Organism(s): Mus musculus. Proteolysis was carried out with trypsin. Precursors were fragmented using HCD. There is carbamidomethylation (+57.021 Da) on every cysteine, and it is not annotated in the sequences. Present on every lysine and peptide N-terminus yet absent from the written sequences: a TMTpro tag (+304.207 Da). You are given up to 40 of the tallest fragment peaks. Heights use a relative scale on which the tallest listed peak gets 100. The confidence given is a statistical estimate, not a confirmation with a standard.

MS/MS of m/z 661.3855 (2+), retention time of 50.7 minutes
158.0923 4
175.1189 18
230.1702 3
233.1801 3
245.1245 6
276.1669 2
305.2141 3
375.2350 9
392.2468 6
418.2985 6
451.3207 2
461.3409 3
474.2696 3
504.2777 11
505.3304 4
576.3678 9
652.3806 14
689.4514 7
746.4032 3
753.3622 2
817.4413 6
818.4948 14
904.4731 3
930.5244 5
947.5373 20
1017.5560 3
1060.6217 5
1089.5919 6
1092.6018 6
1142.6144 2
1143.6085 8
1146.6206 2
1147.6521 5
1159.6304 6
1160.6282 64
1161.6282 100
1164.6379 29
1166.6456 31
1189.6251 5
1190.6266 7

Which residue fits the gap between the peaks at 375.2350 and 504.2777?
With a residue mass of 129.0426, glutamate (E) matches the gap of 129.0427.

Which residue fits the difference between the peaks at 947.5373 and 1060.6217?
A gap of 113.0844 fits leucine or isoleucine (L/I), residue mass 113.0841.

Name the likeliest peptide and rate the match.
SIALEEISR
Confidence: 99%

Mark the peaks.
mz,ion
158.0923,y1-NH3
175.1189,y1
245.1245,y2-NH3
305.2141,whole tag
375.2350,y3
392.2468,b1
504.2777,y4
505.3304,b2
576.3678,b3
652.3806,precursor-H2O++
689.4514,b4
746.4032,y6
817.4413,y7
818.4948,b5
930.5244,y8
947.5373,b6
1060.6217,b7
1147.6521,b8

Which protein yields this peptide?
Short-chain specific acyl-CoA dehydrogenase, mitochondrial (Acads, Q07417), residues 99 to 107.

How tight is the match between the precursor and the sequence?
theoretical_mz=661.3860; error=-0.7 ppm.

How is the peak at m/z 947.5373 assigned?
At m/z 947.5373 the ion is b6, which denotes the first 6 residues (SIALEE), charge 1+.

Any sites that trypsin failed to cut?
No.